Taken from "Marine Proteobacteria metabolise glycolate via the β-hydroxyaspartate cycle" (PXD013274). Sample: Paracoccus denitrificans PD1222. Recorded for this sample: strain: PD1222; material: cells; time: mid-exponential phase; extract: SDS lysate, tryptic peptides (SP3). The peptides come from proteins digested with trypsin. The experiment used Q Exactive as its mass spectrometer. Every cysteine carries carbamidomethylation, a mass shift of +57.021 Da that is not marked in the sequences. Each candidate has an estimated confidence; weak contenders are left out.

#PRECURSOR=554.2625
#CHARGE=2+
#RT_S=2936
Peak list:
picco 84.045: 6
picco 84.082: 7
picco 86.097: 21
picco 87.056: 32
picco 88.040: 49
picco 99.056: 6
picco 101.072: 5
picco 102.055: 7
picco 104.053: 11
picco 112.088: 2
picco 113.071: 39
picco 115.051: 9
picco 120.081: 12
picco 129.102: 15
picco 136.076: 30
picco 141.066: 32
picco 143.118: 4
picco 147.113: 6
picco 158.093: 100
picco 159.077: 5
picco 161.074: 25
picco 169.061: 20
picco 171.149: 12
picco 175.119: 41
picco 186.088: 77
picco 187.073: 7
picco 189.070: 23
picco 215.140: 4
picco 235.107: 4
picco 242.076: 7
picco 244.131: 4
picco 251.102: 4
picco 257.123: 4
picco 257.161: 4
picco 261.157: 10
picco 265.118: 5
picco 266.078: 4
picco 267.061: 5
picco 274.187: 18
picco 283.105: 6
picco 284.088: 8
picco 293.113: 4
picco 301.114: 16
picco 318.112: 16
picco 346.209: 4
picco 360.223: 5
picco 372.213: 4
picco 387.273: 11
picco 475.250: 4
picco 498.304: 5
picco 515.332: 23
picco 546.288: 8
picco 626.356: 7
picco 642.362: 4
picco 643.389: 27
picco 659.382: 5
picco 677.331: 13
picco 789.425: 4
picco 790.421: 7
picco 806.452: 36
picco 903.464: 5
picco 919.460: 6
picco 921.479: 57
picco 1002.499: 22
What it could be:
1. GMELMADVNK - 99%
Theoretical neutral mass: 1106.5100 Da | Bond coverage: 8 of 9 | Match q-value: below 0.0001 | Protein: Extracellular solute-binding protein, family 1 (Pden_0829, A1B097) | Protein's organism: Paracoccus denitrificans | Neutral mass: 1106.510 Da | Order not shown by the fragments: G1-M2
Matched peaks:
88.040  imm D
87.056  imm N
161.074  a2
189.070  b2
86.097  imm L/I
318.112  b3
129.102  y1-H2O
677.331  y6
104.053  imm M
261.157  y2
546.288  y5
84.082  imm K-NH3
790.421  y7
102.055  imm E
147.113  y1
84.045  imm E-H2O
919.460  y8
360.223  y3
475.250  y4
244.131  y2-NH3